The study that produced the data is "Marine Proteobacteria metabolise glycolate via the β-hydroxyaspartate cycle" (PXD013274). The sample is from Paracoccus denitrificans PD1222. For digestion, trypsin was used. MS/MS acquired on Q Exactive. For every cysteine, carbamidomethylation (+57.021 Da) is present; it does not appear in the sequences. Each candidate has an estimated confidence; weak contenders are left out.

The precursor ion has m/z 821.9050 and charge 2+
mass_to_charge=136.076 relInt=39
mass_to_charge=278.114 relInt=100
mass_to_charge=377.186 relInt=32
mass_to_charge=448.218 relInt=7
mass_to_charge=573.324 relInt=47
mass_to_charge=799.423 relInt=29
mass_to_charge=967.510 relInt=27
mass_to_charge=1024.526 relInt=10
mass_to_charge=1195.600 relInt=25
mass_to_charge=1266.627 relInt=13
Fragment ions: 573.324 is y(5), 799.423 is y(7), 967.510 is y(9), 1024.526 is y(10), 1195.600 is y(12), 278.114 is b(2), 377.186 is b(3), 448.218 is b(4), 1266.627 is b(13), 136.076 is immonium Y
Interpretation: YNVANGGPAPEPVTEK
Estimated probability: 99%
Modifications: none
Error: -2.7 ppm
Cleavages seen: 8 of 15
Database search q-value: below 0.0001
Source protein: phosphoglucomutase (alpha-D-glucose-1,6-bisphosphate-dependent) (Pden_4423, A1BAE3)
Protein's organism: Paracoccus denitrificans
Order not shown by the fragments: Y1-N2, N5-G6, P8-A9, P10-E11, P12-V13, T14-K16